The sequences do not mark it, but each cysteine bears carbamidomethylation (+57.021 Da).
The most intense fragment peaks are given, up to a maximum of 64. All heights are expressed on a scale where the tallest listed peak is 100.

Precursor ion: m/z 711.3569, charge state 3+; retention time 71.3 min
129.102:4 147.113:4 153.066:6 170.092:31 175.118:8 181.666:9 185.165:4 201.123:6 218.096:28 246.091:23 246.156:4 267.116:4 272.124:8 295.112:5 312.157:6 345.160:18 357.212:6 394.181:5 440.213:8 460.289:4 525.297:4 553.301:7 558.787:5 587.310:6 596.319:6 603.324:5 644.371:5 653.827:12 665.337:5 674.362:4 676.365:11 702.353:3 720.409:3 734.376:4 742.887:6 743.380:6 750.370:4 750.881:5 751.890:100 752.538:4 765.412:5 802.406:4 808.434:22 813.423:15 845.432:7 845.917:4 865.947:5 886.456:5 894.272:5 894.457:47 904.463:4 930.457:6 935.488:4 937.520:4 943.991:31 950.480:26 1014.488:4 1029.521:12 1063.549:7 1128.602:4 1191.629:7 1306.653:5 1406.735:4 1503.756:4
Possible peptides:
1) NMVGDIPVDQIHHSETLAR, high, 99%
Monoisotopic mass: 2131.0480 Da; Explained intensity: 66%; Bond coverage: 13 of 18; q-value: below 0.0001; Source protein: Probable oxidoreductase EphD (ephD, P9WGS3); Location: 194-212; Protein's organism: Mycobacterium tuberculosis; Residues whose order the peaks leave open: N1-M2, P7-V8, Q10-I11, S14-E15, T16-L17
Labelled peaks: 751.890 (y13²⁺) | 894.457 (y16²⁺) | 943.991 (y17²⁺) | 218.096 (a2) | 950.480 (y8) | 246.091 (b2) | 808.434 (y14²⁺) | 345.160 (b3) | 813.423 (y7) | 653.827 (y11²⁺) | 676.365 (y6) | 440.213 (int. PVDQ) | 175.118 (y1) | 272.124 (int. VGD) | 1191.629 (y10) | 553.301 (int. PVDQI) | 743.380 (y13-NH3²⁺) | 312.157 (int. PVD) | 742.887 (y13-H2O²⁺) | 596.319 (y10²⁺) | 587.310 (y10-H2O²⁺) | 865.947 (y15²⁺) | 1306.653 (y11) | 246.156 (y2) | 460.289 (y4)

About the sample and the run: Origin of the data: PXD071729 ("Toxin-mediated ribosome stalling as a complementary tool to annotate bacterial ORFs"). Sample source (organism): Mycobacterium tuberculosis H37Rv. Proteolytic enzyme: trypsin. The peptides were measured on Orbitrap Eclipse.